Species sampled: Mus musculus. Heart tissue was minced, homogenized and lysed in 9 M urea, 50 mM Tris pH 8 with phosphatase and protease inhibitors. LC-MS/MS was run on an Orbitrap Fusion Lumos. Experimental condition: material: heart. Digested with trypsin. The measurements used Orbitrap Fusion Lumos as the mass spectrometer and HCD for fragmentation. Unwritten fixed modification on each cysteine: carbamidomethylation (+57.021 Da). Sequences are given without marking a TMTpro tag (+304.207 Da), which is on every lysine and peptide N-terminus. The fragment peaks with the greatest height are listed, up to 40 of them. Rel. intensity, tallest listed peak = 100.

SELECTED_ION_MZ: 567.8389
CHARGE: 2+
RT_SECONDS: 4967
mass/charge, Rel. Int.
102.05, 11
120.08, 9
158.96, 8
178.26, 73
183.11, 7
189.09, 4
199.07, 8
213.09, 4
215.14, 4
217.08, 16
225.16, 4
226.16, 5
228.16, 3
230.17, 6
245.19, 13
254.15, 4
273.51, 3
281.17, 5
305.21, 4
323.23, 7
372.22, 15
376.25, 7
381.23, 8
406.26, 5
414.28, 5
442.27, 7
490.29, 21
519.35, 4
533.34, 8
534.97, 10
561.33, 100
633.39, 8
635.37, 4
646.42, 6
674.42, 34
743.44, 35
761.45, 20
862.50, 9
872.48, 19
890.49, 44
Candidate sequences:
* AGGAISELL (99%)
Modified residues: only the fixed ones | Chemical formula: C44[13C]7H88N10[15N]2O16 | Monoisotopic mass: 1133.6617 Da | From protein: Retinoblastoma-binding protein 5 (Rbbp5, Q8BX09)
What each peak is:
b4: 561.33
b7: 890.49
b6-H2O: 743.44
b5: 674.42
b3: 490.29
b6: 761.45
b7-H2O: 872.48
internal SE: 217.08
y2: 245.19
E immonium: 102.05
a7: 862.50
a4: 533.34
internal SE-H2O: 199.07
b1: 376.25
a5: 646.42
internal SE-CO: 189.09
whole tag: 305.21